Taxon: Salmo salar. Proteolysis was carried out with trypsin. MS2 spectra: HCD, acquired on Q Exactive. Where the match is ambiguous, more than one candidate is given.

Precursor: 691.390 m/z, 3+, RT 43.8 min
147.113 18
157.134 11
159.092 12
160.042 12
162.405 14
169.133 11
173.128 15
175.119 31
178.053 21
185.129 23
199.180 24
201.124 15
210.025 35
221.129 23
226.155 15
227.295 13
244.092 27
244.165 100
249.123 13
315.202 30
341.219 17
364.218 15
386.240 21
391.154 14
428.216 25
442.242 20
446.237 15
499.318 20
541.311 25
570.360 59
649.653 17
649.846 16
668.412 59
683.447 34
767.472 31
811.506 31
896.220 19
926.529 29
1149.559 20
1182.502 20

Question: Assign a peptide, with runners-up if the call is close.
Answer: ILKAGGQVMTFDQLALAAPK [0.99]

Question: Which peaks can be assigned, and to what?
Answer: 244.165 -> y2, 570.360 -> y6, 668.412 -> b7, 683.447 -> y7, 767.472 -> b8, 811.506 -> y8, 315.202 -> y3, 926.529 -> y9, 244.092 -> internal-DQ, 428.216 -> internal-DQLA, 199.180 -> a2, 185.129 -> internal-LA, 221.129 -> internal-TF-CO, 386.240 -> y4, 499.318 -> y5, 147.113 -> y1, 226.155 -> y2-H2O, 249.123 -> internal-TF, 169.133 -> b3-H2O++, 157.134 -> internal-LA-CO

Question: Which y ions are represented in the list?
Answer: y1, y2, y3, y4, y5, y6, y7, y8 and y9.